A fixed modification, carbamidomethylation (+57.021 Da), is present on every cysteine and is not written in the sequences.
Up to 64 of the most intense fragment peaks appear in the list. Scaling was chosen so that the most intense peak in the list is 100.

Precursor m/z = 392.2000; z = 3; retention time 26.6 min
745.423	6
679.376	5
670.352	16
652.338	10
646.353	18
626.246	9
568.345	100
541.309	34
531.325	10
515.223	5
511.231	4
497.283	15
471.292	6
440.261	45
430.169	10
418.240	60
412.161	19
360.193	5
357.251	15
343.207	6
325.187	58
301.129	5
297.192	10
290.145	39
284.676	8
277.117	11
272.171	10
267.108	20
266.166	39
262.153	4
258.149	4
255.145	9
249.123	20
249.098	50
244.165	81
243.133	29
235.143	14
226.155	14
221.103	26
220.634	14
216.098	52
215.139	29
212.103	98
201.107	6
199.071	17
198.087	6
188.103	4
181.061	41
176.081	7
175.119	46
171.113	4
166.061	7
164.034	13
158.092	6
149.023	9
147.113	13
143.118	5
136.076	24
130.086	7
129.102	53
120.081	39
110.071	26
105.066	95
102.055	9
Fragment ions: 102.055 [a(1)], 110.071 [imm. H], 136.076 [imm. Y], 158.092 [y(1)-NH3], 175.119 [y(1)], 249.098 [b(2)-H2O], 266.166 [y(4)++], 267.108 [b(2)], 290.145 [y(2)], 412.161 [b(3)-H2O], 418.240 [y(3)], 430.169 [b(3)], 511.231 [b(4)-H2O], 515.223 [internal HYVD], 531.325 [y(4)], 646.353 [y(5)], 745.423 [y(6)]
Proposed sequence: EHYVDLKDR, 0.99
Chemical formula: C51H79N15O17 | Calculated monoisotopic mass: 1173.5778 Da | Error: +0.3 ppm | Residues whose order the peaks leave open: E1-H2

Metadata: Species sampled: Homo sapiens. Digest: trypsin. The spectra come from Q Exactive Plus, and fragmentation was by HCD.